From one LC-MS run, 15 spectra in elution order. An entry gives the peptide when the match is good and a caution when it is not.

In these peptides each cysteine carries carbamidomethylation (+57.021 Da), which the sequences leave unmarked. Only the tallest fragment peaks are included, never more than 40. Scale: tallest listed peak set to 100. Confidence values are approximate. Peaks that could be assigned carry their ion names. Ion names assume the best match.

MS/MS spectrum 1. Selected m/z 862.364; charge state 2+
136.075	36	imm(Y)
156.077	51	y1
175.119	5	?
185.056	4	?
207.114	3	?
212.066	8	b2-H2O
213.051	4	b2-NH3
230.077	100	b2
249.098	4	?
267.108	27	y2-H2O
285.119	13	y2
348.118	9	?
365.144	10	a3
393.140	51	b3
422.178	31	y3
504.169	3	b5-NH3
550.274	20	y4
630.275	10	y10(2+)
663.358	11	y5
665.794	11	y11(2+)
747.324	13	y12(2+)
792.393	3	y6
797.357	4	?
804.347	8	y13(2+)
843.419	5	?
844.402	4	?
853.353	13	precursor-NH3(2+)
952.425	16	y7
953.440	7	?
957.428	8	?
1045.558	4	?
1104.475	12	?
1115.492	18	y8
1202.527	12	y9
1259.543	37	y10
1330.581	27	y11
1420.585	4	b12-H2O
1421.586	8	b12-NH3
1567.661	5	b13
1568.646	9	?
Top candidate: DNYAGSYCEIKHEH with an M+1 precursor, 0.99
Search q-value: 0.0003
Residues the ladder does not order: none

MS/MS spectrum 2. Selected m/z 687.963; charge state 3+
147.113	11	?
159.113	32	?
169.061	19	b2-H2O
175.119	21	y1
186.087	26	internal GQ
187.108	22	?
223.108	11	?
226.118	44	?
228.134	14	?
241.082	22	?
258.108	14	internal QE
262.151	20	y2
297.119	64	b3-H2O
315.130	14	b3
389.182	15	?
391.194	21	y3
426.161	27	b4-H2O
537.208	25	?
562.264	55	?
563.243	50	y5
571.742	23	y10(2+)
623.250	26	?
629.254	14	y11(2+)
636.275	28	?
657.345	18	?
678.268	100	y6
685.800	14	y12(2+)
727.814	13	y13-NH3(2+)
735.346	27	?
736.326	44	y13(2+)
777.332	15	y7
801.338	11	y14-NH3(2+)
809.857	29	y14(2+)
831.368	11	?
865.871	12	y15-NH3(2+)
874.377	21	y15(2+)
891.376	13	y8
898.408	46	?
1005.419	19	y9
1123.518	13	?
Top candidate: EGQEFTLDHNNVN[+0.9840]GDESR, 0.99
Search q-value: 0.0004
Residues the ladder does not order: E1-Q3, G14-D15

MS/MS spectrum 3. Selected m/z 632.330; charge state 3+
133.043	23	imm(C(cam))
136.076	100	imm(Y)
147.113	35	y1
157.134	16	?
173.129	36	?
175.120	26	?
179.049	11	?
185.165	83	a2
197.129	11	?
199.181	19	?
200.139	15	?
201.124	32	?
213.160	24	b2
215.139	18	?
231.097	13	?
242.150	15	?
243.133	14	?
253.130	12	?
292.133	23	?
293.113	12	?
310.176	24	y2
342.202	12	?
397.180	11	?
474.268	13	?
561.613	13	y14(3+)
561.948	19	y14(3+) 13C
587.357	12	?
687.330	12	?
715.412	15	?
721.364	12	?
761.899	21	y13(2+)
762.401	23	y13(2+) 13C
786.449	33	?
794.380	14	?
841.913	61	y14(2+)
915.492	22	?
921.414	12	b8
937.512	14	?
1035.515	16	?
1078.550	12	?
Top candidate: VICGPDEKPQIQVVYK with a sodium ion in place of a proton (+21.982 Da) (unlocalised), 0.40

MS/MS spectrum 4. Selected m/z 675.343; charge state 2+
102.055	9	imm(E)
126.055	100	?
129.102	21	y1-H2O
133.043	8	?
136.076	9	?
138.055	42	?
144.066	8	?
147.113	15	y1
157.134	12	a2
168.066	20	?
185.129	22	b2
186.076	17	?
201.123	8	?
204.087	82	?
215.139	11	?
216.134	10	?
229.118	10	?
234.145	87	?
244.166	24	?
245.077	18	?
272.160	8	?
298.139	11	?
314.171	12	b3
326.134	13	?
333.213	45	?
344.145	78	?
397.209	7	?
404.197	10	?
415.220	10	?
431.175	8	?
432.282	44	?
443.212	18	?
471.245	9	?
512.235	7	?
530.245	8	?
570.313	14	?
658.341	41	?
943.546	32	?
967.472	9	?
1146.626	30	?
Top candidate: LAELNDFAAEQK with an M+1 precursor, 0.25 / IAELNDFAAEQK with an M+1 precursor, 0.05

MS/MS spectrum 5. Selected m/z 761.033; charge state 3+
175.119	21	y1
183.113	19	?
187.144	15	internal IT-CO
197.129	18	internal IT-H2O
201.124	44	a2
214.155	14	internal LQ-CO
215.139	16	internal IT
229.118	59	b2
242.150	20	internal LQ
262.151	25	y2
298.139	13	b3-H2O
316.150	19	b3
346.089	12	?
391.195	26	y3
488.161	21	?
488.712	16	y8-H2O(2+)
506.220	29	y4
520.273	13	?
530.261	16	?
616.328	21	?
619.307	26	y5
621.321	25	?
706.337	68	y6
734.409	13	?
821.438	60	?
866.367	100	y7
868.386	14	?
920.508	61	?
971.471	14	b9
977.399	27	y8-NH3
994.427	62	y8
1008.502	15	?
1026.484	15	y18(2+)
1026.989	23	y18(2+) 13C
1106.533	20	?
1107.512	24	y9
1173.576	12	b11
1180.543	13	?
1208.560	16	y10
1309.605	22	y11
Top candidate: LDSANNDKITTLQCSLDESR with an M+1 precursor, 0.99
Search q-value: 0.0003
Residues the ladder does not order: L1-D2, A4-I9

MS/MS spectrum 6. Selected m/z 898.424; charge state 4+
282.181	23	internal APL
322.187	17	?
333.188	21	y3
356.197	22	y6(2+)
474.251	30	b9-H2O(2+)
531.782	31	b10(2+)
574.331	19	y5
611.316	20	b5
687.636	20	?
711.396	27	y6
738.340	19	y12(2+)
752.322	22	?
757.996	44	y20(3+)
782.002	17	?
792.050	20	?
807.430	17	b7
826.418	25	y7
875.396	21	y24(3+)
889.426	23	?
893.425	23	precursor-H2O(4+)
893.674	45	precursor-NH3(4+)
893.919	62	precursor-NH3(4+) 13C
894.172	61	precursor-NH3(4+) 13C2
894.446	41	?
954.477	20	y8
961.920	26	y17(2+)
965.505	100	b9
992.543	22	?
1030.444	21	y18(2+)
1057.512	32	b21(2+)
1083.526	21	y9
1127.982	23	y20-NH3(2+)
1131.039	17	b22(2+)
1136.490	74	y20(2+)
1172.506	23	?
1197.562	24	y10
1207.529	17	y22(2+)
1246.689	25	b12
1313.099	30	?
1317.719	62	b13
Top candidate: RPVEEPVSAPLAAPDHSASSDFMNEQDHQLSAR with an M+2 precursor, 0.99
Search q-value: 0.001
Residues the ladder does not order: R1-E5, P6-V7, S8-A9, P14-D15, S17-D21, Q29-L30, S31-R33

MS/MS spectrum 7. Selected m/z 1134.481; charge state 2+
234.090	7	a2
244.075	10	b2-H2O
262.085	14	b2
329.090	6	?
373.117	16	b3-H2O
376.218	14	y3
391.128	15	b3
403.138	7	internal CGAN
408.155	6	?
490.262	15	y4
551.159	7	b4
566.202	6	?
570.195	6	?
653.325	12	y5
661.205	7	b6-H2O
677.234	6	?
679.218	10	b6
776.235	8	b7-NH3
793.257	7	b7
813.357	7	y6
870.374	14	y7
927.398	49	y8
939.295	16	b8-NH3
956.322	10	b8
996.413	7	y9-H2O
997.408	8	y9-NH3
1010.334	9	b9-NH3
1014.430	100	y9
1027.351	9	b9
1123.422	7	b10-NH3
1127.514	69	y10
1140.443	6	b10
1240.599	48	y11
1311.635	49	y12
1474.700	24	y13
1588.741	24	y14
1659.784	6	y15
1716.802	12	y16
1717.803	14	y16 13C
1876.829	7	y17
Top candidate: CTECGANYALLSGGCYNTQK with an M+1 precursor, 0.99
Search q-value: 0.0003
Residues the ladder does not order: C1-T2, T18-K20

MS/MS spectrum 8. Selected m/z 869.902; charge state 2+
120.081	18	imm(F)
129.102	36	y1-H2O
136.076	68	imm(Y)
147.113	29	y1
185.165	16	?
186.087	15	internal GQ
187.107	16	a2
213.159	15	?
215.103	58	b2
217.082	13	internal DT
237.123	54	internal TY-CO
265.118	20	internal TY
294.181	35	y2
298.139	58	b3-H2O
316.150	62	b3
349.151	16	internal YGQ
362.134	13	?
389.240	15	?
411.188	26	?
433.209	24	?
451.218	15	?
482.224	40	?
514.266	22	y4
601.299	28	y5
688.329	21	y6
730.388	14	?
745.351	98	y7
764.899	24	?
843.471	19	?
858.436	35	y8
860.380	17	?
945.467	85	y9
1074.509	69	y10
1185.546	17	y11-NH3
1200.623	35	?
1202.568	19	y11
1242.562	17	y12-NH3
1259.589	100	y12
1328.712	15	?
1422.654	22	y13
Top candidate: VDTYGQESLGSSGYFK with an M+1 precursor, 0.99
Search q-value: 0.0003
Residues the ladder does not order: V1-D2, G13-Y14

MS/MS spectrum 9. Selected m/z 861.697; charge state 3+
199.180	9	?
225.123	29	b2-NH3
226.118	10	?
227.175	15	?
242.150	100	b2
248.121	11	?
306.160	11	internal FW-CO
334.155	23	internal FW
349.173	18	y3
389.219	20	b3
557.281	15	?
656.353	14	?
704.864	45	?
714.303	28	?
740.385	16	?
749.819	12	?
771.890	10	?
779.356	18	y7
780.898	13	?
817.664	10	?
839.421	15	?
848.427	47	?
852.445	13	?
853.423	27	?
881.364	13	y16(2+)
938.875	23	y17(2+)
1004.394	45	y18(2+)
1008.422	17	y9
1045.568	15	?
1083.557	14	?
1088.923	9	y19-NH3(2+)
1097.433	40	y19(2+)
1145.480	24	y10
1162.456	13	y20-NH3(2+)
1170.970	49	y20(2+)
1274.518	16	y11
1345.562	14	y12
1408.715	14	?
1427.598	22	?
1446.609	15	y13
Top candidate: IQFWMDDAETAEHNDNSTQSDK with an M+1 precursor, 0.99
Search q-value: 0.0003
Residues the ladder does not order: I1-Q2, D7-E9, N14-D15, N16-Q19, S20-K22

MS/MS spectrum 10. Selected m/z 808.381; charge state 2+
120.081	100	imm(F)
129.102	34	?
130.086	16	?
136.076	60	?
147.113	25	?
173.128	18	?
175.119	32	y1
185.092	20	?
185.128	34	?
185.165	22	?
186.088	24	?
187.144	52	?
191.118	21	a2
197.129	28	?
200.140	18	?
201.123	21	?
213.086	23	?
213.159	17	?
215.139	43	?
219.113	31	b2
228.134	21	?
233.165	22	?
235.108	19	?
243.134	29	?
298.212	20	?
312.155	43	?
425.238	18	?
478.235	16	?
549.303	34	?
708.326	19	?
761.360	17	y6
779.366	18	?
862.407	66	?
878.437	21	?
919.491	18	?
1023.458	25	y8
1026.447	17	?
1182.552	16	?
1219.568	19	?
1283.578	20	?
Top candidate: AFITSAFDLCPSER with an M+2 precursor, 0.30

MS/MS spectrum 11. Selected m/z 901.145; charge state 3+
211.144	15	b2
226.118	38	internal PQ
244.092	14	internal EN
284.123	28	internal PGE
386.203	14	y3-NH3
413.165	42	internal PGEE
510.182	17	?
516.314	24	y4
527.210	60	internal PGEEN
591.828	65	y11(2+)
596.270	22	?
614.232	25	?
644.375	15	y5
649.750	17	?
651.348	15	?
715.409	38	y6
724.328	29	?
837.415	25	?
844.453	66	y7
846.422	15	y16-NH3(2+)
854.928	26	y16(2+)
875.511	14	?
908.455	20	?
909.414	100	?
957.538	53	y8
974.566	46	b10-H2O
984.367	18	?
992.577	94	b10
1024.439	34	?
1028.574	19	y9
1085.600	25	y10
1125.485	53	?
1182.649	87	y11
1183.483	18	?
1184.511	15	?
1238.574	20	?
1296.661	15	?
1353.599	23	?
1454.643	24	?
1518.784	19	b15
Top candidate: LPIPQGTVSVPGEENPGAIEAQLQQK with an M+1 precursor, 0.90
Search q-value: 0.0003
Residues the ladder does not order: L1-P2, I3-V10, P11-N15, L23-K26

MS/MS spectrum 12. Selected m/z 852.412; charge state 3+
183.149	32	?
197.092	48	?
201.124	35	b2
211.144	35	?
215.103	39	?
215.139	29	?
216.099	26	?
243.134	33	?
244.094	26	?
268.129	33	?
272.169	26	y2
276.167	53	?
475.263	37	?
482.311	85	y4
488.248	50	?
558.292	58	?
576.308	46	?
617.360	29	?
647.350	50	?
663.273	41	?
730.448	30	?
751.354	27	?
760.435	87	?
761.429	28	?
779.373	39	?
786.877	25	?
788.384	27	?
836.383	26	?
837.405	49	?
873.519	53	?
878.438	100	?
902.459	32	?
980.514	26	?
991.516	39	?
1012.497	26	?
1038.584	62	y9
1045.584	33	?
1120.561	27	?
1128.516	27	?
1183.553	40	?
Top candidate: VTSETLADEYSTMSPQSMIPLPR with an M+2 precursor, 0.60

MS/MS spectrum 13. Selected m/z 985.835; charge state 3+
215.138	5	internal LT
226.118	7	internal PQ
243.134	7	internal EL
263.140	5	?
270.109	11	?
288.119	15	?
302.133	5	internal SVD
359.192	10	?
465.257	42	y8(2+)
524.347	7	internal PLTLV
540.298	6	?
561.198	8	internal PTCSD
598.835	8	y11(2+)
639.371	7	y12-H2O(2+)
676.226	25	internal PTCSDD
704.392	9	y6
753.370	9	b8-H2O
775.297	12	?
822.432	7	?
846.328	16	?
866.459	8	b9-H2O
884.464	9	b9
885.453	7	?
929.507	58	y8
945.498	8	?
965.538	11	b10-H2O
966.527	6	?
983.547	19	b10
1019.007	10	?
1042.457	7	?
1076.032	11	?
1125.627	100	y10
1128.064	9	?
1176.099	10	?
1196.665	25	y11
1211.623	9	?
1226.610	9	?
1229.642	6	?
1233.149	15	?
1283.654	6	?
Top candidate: SASVDPLTLVPTCSDDVAPVPQSSELLR with an M+2 precursor, 0.60

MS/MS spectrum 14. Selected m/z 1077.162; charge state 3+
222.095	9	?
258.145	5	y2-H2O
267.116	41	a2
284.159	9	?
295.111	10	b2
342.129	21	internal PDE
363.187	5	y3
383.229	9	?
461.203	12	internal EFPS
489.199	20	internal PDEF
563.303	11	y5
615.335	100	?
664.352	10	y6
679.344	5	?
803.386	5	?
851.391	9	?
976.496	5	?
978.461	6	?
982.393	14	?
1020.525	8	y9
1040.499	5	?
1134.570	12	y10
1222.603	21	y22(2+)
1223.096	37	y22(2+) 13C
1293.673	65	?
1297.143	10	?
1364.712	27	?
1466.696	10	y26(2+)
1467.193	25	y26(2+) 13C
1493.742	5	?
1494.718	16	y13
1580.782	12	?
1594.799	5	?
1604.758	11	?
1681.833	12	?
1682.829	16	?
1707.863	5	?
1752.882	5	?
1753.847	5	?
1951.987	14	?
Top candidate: MYPDEFPSDGHPFIVCTVNNELTSLSEK with an M+3 precursor, 0.90
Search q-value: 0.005
Residues the ladder does not order: M1-Y2, P3-F6, P7-V15, C16-V18, N20-L22, S24-L25, S26-K28

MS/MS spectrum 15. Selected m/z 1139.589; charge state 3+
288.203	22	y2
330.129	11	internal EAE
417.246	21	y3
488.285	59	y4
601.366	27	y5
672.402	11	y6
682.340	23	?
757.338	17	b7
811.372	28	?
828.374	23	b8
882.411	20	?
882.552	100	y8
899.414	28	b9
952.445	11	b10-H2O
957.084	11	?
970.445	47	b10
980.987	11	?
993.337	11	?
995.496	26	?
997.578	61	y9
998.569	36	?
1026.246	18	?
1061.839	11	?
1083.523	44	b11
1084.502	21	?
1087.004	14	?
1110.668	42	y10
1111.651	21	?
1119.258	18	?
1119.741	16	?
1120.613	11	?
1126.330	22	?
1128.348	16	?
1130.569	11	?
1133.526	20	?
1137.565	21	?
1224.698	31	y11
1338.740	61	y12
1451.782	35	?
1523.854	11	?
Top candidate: GEAEEQLAAAIPALEAAEEALNNLDPLAIAEIR with an M+1 precursor, 0.90
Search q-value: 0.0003
Residues the ladder does not order: G1-L7, P12-L21, P26-L27, I32-R33

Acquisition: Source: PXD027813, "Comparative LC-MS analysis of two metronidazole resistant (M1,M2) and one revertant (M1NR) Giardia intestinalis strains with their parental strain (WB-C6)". The biological source of the sample is Giardia lamblia ATCC 50803. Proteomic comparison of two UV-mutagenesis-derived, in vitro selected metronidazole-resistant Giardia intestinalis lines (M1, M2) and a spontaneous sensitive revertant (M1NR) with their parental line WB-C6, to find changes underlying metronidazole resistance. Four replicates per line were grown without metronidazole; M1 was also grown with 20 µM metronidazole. Sample details: material: trophozoite cells; medium: TYI-S-33; strain: WB-C6; genotype: parental, metronidazole sensitive. For digestion, trypsin was used. Fragmentation by HCD; spectra measured on Q Exactive Plus.